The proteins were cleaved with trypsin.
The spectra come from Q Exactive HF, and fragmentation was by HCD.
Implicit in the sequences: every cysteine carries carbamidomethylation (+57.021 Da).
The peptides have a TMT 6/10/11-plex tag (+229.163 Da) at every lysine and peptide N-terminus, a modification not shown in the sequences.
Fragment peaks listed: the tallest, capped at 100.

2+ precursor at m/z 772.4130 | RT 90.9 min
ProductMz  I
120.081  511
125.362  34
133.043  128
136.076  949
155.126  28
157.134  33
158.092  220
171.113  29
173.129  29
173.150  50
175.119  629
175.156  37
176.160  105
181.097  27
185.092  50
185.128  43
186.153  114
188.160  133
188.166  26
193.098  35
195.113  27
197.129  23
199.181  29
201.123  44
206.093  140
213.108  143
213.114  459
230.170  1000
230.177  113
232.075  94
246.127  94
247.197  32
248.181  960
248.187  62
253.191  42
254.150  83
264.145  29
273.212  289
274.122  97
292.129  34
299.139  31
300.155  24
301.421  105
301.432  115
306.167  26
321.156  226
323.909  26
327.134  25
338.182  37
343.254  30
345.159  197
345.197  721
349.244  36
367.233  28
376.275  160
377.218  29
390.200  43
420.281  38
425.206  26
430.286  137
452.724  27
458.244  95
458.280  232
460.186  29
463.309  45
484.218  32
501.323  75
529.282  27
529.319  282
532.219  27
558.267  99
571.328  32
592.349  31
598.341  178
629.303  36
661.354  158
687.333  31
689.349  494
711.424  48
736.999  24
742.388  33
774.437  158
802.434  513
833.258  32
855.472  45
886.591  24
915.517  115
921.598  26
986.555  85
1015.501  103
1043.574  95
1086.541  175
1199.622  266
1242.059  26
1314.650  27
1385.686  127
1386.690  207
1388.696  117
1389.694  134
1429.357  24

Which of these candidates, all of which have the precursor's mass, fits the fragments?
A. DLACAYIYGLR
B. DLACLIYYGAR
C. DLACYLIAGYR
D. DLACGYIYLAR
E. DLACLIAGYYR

The answer is E, DLACLIAGYYR. b and y ions matched: 9 for A, 13 for B, 10 for C, 9 for D and 17 for E.

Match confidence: confident, 99%
Peak labels: 230.170 tag ion, 136.076 imm(Y), 345.197 b1, 175.119 y1, 802.434 b5, 689.349 b4, 529.319 b3, 1199.622 y10, 458.280 b2, 321.156 y2-NH3, 158.092 y1-NH3, 345.159 int(LAC), 1086.541 y9, 661.354 a4, 774.437 a5, 430.286 a2, 133.043 imm(C(cam)), 915.517 b6, 1015.501 y8, 558.267 y4, 274.122 int(CL), 458.244 int(LACL), 1043.574 b8, 232.075 int(AC), 246.127 int(CL-CO), 986.555 b7, 501.323 a3, 855.472 y7, 185.128 int(LA), 338.182 y2, 629.303 y5, 292.129 int(AGY), 742.388 y6, 157.134 int(LA-CO), 484.218 y3-NH3, 299.139 int(YY-CO), 327.134 int(YY)